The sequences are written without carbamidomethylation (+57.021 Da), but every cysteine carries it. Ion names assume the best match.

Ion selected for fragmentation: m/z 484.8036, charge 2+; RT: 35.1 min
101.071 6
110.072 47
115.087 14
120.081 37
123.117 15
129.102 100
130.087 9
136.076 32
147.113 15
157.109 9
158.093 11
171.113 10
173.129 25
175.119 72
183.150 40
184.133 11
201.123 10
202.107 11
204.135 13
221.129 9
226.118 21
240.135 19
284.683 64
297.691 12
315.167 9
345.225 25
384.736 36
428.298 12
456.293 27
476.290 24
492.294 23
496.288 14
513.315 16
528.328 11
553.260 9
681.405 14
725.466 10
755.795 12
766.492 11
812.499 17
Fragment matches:
175.119	y1 +R
513.315	y4 +PQL
725.466	y6 +LV
812.499	y7 +S
456.293	b4
681.405	b6 +PQ
157.109	y1-H2O
158.093	y1-NH3
496.288	y4-NH3
428.298	a4
476.290	precursor-NH3^2
101.071	imm. Q
Top candidate: RSLVPQLR - firm, 99%
Error: -0.1 ppm; Share of listed intensity explained: 26%; Bonds covered: 5 of 7; Observed mass: 967.593 Da

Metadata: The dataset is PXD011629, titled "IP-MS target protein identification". Recorded for this sample: material: SDS-PAGE gel band of immunoprecipitate; treatment: immunoprecipitation with monoclonal antibody; extract: antibody pull-down, in-gel digest. The digest was prepared with trypsin. Dissociation method: HCD.